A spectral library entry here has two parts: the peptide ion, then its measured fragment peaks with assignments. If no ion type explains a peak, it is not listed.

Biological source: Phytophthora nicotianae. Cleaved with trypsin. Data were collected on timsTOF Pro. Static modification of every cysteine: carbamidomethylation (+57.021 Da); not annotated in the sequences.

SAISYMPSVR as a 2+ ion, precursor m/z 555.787
359.194 2 b4
458.275 20 y4
522.257 2 b5
589.315 22 y5
653.300 2 b6
752.379 40 y6
821.398 1 y7-H2O
839.412 100 y7
952.499 14 y8
Certainty: 0.99